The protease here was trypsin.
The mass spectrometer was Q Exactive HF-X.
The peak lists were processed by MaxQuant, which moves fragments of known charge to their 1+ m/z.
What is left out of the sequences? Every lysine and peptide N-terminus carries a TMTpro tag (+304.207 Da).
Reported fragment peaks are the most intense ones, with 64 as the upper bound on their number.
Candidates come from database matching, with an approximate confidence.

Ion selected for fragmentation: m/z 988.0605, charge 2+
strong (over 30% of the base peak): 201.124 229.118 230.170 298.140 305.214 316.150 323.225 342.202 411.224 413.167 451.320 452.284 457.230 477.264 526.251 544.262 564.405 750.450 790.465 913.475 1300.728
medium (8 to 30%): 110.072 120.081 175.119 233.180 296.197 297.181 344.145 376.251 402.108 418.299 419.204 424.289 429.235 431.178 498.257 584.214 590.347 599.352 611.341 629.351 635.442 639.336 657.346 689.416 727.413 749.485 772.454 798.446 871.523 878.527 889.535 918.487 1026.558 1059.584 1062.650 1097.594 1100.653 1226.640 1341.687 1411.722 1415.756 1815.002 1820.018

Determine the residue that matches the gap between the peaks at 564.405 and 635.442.
Taking the difference yields 71.037, in agreement with alanine (A), residue mass 71.037.

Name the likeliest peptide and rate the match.
1. FFQADIAENALK [99%]

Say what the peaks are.
y1 +K = 451.320, y2 +L = 564.405, y3 +A = 635.442, y4 +N = 749.485, y5 +E = 878.527, y7 +IA = 1062.650, b1 +F = 452.284, b2 +F = 599.352, b3 +Q = 727.413, b4 +A = 798.446, b5 +D = 913.475, b6 +I = 1026.558, b7 +A = 1097.594, b8 +E = 1226.640, b10 +NA = 1411.722, a1 = 424.289, imm F = 120.081, tag ion = 305.214

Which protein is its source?
Arginine-hydroxylase NDUFAF5, mitochondrial (NDUFAF5, Q5TEU4), residues 115 to 126.

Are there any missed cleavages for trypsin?
None present.

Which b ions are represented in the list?
b1, b2, b3, b4, b5, b6, b7, b8 and b10.